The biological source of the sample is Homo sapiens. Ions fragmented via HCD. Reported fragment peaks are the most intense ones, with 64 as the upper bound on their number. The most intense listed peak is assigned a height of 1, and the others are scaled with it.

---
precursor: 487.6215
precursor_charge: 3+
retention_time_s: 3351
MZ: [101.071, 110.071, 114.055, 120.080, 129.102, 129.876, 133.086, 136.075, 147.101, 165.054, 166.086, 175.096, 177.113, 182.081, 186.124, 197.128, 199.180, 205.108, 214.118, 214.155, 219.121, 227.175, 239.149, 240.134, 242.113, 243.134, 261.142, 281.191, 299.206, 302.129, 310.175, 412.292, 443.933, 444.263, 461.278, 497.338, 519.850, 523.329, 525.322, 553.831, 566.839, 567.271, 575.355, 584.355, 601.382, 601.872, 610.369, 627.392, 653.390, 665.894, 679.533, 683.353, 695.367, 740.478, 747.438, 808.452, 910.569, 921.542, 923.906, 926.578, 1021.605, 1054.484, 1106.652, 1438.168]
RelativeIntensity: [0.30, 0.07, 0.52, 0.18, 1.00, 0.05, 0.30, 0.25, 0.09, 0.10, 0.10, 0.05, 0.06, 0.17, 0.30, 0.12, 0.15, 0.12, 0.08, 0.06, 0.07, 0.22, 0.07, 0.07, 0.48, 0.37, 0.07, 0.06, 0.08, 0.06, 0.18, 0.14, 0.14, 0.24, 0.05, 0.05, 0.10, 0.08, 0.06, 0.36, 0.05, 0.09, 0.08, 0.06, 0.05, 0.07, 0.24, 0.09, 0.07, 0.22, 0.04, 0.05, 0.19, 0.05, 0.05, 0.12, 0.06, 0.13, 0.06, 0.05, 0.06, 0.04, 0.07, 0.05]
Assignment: [Acetyl]-AQLGKLLKEQKY
Match probability: 99%
Other candidates: n/a
PTMs: acetylation on the N-terminus
Elemental formula: C67H113N17O19
Monoisotopic mass: 1459.8399 Da
Precursor error: +1.9 ppm
Share of listed intensity explained: 43%
Source protein: NEDD8-activating enzyme E1 regulatory subunit (NAE1, Q13564)
Species: Homo sapiens
Precursor neutral mass: 1459.843 Da
Peak assignments: Q immonium (101.071); b1 (114.055); Y immonium (136.075); y1 (182.081); a2 (214.118); b2 (242.113); internal LGK (299.206); y2 (310.175); internal LGKL (412.292); y7^2 (461.278); y8^2 (525.322); y9^2 (553.831); y4 (567.271); y10-NH3^2 (601.872); y10^2 (610.369); b6 (653.390); y11-NH3^2 (665.894); y5 (695.367); y6 (808.452); y7 (921.542); y9 (1106.652)